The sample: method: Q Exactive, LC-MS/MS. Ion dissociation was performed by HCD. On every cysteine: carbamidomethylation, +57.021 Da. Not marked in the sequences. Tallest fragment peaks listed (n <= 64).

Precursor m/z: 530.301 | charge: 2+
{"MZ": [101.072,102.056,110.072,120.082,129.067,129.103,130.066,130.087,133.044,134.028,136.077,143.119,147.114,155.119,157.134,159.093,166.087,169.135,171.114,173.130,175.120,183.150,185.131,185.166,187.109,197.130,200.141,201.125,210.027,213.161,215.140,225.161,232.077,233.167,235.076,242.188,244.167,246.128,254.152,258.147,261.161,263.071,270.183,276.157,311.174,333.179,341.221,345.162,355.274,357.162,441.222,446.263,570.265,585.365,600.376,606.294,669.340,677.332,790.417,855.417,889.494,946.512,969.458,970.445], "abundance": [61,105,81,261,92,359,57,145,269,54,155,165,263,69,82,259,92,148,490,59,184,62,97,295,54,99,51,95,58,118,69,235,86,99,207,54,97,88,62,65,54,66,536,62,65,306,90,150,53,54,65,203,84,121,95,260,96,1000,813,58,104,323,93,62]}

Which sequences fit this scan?
LGVIACIGEK, secure

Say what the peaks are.
  102.056 Imm-E
  129.103 y1-H2O+
  130.087 y1-NH3+
  133.044 Imm-C(cam)
  143.119 a2+
  147.114 y1+
  157.134 int IA-CO
  171.114 b2+
  185.131 int IA
  185.166 int VI-CO
  213.161 int VI
  232.077 int AC
  242.188 a3+
  258.147 y2-H2O+
  270.183 b3+
  276.157 y2+
  333.179 y3+
  341.221 int GVIA
  345.162 int IAC
  446.263 y4+
  606.294 y5+
  677.332 y6+
  790.417 y7+
  889.494 y8+
  946.512 y9+

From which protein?
Triosephosphate isomerase (TPI1, P60174), residues 122 to 131.

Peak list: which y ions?
y1, y2, y3, y4, y5, y6, y7, y8 and y9.